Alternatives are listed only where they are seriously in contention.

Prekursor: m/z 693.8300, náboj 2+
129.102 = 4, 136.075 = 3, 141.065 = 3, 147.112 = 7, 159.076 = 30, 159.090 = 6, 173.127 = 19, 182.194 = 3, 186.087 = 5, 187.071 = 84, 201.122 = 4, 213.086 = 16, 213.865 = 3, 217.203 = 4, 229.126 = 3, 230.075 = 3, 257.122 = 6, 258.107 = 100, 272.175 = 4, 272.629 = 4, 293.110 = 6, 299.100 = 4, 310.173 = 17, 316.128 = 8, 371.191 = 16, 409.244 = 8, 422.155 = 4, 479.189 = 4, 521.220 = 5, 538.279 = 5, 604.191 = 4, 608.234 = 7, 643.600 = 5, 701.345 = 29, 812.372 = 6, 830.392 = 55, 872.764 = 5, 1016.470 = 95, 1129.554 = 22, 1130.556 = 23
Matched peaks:
258.107	b3
1016.470	y7
187.071	b2
830.392	y6
159.076	a2
701.345	y5
1130.556	y8 13C
1129.554	y8
310.173	y2
371.191	b4
409.244	y3
316.128	internal WE
147.112	y1
608.234	internal WEYE
293.110	internal EY
159.090	W immonium
812.372	y6-18
538.279	y4
521.220	internal EYEV
479.189	internal WEY
422.155	internal EYE
129.102	y1-18
136.075	Y immonium
Potential peptides:
  N(deam)AALWEYEVYK, probability 99%
Chemical formula: C66H91N13O20 | Precursor error: -3.5 ppm | Share of listed intensity explained: 85% | Source protein: Vacuolar protein sorting-associated protein 41 homolog (VPS41, P49754) | Protein positions: 425-435 | Residues whose order the peaks leave open: N1-A2

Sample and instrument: Sample from Homo sapiens. The sample was digested using trypsin. Peptide fragmentation: HCD.